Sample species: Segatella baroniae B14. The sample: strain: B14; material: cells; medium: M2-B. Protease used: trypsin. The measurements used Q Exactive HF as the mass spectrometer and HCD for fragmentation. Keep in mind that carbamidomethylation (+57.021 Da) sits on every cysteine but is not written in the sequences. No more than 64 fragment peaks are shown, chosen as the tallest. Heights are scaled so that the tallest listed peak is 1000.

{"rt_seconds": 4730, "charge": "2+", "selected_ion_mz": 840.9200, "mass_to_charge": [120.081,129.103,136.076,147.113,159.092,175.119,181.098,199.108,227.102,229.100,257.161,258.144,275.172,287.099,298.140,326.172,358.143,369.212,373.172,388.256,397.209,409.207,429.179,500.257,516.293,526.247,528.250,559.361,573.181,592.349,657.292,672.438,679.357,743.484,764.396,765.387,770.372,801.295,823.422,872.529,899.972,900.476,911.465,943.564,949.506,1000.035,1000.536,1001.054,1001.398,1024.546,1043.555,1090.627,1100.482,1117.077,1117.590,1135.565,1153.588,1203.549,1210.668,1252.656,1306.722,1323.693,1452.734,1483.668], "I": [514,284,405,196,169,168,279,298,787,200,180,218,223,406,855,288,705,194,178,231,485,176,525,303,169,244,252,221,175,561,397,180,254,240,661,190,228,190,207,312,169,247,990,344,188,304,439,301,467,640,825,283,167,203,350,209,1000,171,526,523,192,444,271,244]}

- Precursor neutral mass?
  Using (m/z − 1.00728) × 2, the mass is 1679.825 Da.

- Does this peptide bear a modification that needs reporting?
  None to report.

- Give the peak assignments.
  120.081 Imm-F | 129.103 y1-H2O+ | 147.113 y1+ | 199.108 PE-CO internal | 227.102 PE internal | 229.100 b2+ | 257.161 y2-H2O+ | 258.144 y2-NH3+ | 275.172 y2+ | 298.140 PEA internal | 358.143 b3+ | 388.256 y3+ | 397.209 PEAV internal | 429.179 b4+ | 500.257 a5+ | 526.247 PEAVE internal | 528.250 b5+ | 592.349 y5+ | 657.292 b6+ | 764.396 y7+ | 770.372 b7+ | 911.465 y8+ | 1024.546 y9+ | 1135.565 y10-H2O+ | 1153.588 y10+ | 1252.656 y11+ | 1323.693 y12+ | 1452.734 y13+

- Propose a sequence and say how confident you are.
  MPEAVEIFGDGFIQK 0.99

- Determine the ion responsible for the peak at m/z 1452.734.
  m/z 1452.734: y13+, the last 13 residues (EAVEIFGDGFIQK), charge 1+.

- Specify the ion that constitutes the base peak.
  mz=1153.588; ion=y10+; description=the last 10 residues (EIFGDGFIQK), charge 1+

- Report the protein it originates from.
  TonB-linked outer membrane receptor P92 (PBR_1253, D8DTK2), residues 484 to 498.

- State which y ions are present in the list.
  y1, y2, y3, y5, y7, y8, y9, y10, y11, y12 and y13.